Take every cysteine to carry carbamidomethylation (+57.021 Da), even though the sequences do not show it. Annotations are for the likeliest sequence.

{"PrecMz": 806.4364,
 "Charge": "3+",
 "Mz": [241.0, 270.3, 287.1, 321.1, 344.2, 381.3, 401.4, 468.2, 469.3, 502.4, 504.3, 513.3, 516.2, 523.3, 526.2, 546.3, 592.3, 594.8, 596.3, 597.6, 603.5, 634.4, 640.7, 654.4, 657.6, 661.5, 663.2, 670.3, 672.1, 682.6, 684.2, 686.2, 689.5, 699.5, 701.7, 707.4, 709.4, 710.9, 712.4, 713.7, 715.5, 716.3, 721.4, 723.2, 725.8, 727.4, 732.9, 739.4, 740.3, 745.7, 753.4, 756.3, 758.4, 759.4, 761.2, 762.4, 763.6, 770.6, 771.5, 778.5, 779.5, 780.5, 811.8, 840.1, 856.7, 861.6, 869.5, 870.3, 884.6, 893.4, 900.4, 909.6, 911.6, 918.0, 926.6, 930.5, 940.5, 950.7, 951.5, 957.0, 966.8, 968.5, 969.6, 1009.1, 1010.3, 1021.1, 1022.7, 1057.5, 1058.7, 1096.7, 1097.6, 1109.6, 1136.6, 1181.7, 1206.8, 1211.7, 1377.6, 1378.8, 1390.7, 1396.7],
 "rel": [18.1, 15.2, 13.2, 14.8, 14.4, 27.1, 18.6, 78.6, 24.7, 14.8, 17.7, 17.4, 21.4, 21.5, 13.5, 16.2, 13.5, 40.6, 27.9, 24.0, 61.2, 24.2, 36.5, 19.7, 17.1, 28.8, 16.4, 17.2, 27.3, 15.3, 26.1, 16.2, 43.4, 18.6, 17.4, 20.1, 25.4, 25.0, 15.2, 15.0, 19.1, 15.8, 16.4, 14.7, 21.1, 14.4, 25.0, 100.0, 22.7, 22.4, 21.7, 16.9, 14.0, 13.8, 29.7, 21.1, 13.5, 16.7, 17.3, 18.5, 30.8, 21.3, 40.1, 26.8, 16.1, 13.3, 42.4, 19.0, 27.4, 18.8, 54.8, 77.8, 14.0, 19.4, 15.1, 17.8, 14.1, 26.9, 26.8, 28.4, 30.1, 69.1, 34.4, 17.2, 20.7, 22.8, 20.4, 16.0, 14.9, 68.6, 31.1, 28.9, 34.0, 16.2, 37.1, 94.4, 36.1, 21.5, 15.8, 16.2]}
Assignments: 381.3 = y(3) +AYK, 468.2 = y(4) +S, 739.4 = y(7) +GTI, 909.6 = y(9) +LG, 1022.7 = y(10) +L, 1109.6 = y(11) +S, 1206.8 = y(12) +P, 661.5 = y(13) 2+ +D, 513.3 = b(5), 756.3 = b(7) +KD, 869.5 = b(8) +L, 968.5 = b(9) +V, 1096.7 = b(10) +Q, 1211.7 = b(11) +D, 811.8 = b(15) 2+, 840.1 = b(16) 2+ +G, 1136.6 = b(22) 2+, 721.4 = y(7)-H2O, 778.5 = y(8)-H2O, 689.5 = b(13)-H2O 2+, 940.5 = a(9), 469.3 = y(4) M+1, 740.3 = y(7) M+1, 870.3 = b(8) M+1, 969.6 = b(9) M+1, 1097.6 = b(10) M+1
Call: (+27.99)-SGINLKDLVQDPSLLGGTISAYK
Confidence in the match: 65%
Other candidates: SGINLK(+27.99)DLVQDPSLLGGTISAYK [10%]; none of these [25%]
Observed mass: 2416.287 Da

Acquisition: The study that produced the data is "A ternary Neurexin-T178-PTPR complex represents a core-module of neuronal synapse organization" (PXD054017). Species in the dataset: Mus musculus and Rattus norvegicus. Experimental condition: material: brain membrane fraction; treatment: affinity purification with anti-NRX1-3; method: Orbitrap Elite, CID top10. Digestion protease: trypsin. Fragment tolerance: 0.5 m/z.